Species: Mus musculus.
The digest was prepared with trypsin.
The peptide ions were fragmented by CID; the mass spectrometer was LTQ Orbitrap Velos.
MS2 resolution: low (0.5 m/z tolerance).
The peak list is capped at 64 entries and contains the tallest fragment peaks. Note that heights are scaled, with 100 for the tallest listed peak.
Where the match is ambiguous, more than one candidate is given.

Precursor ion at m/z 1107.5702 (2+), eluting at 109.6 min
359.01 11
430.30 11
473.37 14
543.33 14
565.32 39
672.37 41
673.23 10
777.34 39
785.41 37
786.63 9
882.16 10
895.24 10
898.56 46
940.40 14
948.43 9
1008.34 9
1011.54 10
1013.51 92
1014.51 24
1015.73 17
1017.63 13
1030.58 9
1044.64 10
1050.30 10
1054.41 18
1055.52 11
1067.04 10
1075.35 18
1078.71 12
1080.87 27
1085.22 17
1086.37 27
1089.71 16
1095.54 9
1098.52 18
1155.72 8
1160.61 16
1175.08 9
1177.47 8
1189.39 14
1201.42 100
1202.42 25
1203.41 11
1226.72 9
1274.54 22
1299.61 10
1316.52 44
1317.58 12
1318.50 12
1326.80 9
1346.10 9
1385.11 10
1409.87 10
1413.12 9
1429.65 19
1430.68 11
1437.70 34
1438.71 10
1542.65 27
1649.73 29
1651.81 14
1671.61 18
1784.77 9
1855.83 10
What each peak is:
y4	565.32
y6 +PD	777.34
y7 +Y	940.40
y8 +N	1054.41
y9 +F	1201.42
y10 +D	1316.52
y11 +L	1429.65
y12 +L	1542.65
y13 +E	1671.61
y14 +L	1784.77
y15 +A	1855.83
b1 +(+229.16)-E	359.01
b2 +A	430.30
b3 +L	543.33
b4 +E	672.37
b5 +L	785.41
b6 +L	898.56
b7 +D	1013.51
b8 +F	1160.61
b9 +N	1274.54
b10 +Y	1437.70
b12 +PD	1649.73
p-H2O²⁺	1098.52
b4 M+1	673.23
b7 M+1	1014.51
y8 M+1	1055.52
y9 M+1	1202.42
y10 M+1	1317.58
y11 M+1	1430.68
b10 M+1	1438.71
Ranking:
* (+229.16)-EALELLDFNYPDQYVR: 99%
Modifications: a TMT 6/10/11-plex tag on the N-terminus
Chemical formula: C99[13C]4H153N22[15N]O31
Matched intensity: 67%
Backbone bonds with an ion: 11 of 15
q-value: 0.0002
Protein match: Phosphatidylinositol 4,5-bisphosphate 3-kinase catalytic subunit beta isoform (Pik3cb, Q8BTI9)
Protein positions: 599-614
Taxon: Mus musculus
Observed mass: 2213.126 Da
Stretches of unproven order: P11-D12, Q13-R16